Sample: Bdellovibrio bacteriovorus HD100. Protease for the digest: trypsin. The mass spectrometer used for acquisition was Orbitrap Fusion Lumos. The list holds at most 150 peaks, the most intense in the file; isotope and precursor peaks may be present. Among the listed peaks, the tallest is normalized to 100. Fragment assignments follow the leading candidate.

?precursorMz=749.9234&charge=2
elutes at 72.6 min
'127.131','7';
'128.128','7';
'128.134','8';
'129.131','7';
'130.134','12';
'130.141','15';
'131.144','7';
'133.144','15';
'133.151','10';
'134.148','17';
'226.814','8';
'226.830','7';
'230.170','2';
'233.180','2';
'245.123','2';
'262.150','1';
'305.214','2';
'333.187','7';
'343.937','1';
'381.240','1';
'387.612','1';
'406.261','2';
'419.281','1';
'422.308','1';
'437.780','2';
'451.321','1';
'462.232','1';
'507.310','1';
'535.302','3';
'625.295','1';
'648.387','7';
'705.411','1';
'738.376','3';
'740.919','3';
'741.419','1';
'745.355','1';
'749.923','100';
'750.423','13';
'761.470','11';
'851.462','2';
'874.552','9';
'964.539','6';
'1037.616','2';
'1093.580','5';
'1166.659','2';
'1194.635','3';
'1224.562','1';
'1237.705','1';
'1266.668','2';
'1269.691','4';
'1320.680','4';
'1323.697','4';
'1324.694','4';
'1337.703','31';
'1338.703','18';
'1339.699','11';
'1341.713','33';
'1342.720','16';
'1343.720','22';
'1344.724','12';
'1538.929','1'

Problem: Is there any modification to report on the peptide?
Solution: Yes; a TMTpro tag on the N-terminus.

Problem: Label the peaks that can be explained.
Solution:
- y2, 262.150
- y3, 333.187
- y4, 462.232
- y5, 625.295
- y6, 738.376
- y7, 851.462
- y8, 964.539
- y9, 1093.580
- b1, 406.261
- b2, 535.302
- b3, 648.387
- b4, 761.470
- b5, 874.552
- b6, 1037.616
- b7, 1166.659
- b8, 1237.705
- y2-NH3, 245.123
- a2, 507.310
- parent-H2O++, 740.919
- parent++, 749.923
- whole tag, 305.214
- tag reporter, 127.131
- tag reporter, 128.128
- tag reporter, 128.134
- tag reporter, 129.131
- tag reporter, 130.134
- tag reporter, 130.141
- tag reporter, 131.144
- tag reporter, 133.144
- tag reporter, 133.151
- tag reporter, 134.148
- parent-H2O++ isotope, 741.419
- parent++ isotope, 750.423

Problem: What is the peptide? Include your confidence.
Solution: (tmtpro)-TELLLYEASR, 0.99

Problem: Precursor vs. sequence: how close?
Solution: Against the calculated m/z of 749.9255, the error is -2.7 ppm.

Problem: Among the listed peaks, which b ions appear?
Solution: b1, b2, b3, b4, b5, b6, b7 and b8.